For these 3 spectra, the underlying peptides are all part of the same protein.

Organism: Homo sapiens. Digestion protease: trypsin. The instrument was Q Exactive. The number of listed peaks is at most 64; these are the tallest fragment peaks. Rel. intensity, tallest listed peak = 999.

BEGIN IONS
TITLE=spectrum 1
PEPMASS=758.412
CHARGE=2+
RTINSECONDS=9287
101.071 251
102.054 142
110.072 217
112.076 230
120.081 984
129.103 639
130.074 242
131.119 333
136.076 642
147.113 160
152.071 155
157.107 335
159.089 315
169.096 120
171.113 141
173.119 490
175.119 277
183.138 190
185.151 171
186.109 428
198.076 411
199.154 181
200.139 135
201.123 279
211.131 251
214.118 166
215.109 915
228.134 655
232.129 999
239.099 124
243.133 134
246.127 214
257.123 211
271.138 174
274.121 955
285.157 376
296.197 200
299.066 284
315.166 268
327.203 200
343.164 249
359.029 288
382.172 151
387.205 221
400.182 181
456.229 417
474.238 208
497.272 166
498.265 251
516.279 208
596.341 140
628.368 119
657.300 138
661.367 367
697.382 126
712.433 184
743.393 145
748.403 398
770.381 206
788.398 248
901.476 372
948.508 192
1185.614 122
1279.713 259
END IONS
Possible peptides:
* LC[Carbamidomethyl]LSISNLVQGVNV | 0.99
Marked peaks: y2 at 232.129; y5 at 516.279; b2 at 274.121; b3 at 387.205; b4 at 474.238; b7 at 788.398; b8 at 901.476; y2-H2O at 214.118; b4-H2O at 456.229; b7-H2O at 770.381; a2 at 246.127; int GVN at 271.138; int VQG at 285.157; int ISN at 315.166; int NLV at 327.203; immonium Q at 101.071

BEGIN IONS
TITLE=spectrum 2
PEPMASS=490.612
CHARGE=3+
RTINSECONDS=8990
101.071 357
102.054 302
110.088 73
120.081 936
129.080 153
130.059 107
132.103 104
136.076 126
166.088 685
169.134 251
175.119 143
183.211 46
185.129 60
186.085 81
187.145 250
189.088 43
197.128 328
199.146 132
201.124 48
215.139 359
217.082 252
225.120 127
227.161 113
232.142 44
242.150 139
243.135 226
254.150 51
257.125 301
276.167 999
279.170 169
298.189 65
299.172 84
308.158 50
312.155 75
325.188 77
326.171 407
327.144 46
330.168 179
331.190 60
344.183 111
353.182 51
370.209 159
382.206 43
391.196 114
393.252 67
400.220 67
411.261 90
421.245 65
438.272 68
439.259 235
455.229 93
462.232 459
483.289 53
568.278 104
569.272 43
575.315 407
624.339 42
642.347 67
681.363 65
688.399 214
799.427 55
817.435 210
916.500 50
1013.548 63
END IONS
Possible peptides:
* ELTLPVELLADTR | 0.99
Marked peaks: y1 at 175.119; y2 at 276.167; y3 at 391.196; y4 at 462.232; y5 at 575.315; y6 at 688.399; y7 at 817.435; y8 at 916.500; b2 at 243.135; b3 at 344.183; y7-H2O at 799.427; y7-H2O²⁺ at 400.220; b2-H2O at 225.120; b3-H2O at 326.171; b4-H2O at 439.259; a1 at 102.054; a2 at 215.139; int PV-CO at 169.134; int LA at 185.129; int DT-CO at 189.088; int PV at 197.128; int DT at 217.082; int TLPV at 411.261

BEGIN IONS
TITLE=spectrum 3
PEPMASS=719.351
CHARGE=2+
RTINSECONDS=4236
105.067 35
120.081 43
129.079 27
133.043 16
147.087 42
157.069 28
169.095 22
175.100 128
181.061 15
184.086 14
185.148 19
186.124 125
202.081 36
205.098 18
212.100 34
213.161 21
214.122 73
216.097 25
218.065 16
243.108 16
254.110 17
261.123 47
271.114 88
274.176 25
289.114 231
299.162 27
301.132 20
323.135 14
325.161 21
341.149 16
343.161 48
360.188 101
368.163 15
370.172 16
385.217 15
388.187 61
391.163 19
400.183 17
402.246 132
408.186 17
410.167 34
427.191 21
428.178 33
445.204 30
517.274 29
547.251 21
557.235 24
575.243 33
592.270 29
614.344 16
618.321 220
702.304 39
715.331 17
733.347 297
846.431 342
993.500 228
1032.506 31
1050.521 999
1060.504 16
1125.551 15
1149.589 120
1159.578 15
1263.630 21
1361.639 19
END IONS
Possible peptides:
* SSNVGFIDTDQVR | 0.99
Marked peaks: y3 at 402.246; y4 at 517.274; y5 at 618.321; y6 at 733.347; y7 at 846.431; y8 at 993.500; y9 at 1050.521; y10 at 1149.589; y11 at 1263.630; b3 at 289.114; b4 at 388.187; b5 at 445.204; b6 at 592.270; y3-NH3 at 385.217; y6-H2O at 715.331; y9-H2O at 1032.506; b4-H2O at 370.172; b5-H2O at 427.191; b5-NH3 at 428.178; b6-NH3 at 575.243; a3 at 261.123; a4 at 360.188; int SN at 202.081; int GF at 205.098; int DQV at 343.161; immonium F at 120.081

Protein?
BPI fold-containing family B member 2 (BPIFB2, Q8N4F0).

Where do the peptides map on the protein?
ELTLPVELLADTR (109-121), LCLSISNLVQGVNV (173-186), SSNVGFIDTDQVR (391-403).

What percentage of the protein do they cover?
9% (40 of 458 residues).